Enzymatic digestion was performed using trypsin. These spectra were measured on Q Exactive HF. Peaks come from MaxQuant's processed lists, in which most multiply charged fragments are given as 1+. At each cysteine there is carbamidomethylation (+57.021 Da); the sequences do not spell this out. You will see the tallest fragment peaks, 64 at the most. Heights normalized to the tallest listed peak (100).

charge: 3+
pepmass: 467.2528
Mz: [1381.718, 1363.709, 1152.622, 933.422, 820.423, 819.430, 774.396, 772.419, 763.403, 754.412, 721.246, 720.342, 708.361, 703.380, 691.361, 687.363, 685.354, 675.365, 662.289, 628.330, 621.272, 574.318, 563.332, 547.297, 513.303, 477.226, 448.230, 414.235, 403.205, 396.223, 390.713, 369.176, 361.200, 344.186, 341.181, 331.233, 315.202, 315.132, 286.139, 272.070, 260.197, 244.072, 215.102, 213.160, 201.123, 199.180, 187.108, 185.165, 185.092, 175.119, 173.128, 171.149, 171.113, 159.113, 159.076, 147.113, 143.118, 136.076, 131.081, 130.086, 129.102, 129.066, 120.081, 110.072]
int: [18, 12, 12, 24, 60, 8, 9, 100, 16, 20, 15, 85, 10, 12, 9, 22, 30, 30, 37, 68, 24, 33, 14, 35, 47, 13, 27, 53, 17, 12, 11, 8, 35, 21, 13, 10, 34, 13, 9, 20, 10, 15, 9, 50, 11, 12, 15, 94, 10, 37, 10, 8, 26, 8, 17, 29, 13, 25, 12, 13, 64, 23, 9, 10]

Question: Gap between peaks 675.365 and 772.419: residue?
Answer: The step is 97.054; proline (P) has residue mass 97.053 and matches it.

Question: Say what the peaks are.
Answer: 147.113 -> y1 +K, 260.197 -> y2 +L, 331.233 -> y3 +A, 574.318 -> y5 +NE, 675.365 -> y6 +T, 772.419 -> y7 +P, 414.235 -> b4, 513.303 -> b5 +V, 628.330 -> b6 +D, 129.102 -> y1-H2O, 130.086 -> y1-NH3, 754.412 -> y7-H2O, 396.223 -> b4-H2O, 708.361 -> b7-NH3, 286.139 -> int. GLD, 315.132 -> int. NEA

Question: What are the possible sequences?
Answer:
1. KGLDVDPTNEALK: 99%

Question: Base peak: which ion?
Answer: The peak at m/z 772.419 comes from y7, that is, the last 7 residues (PTNEALK), charge 1+.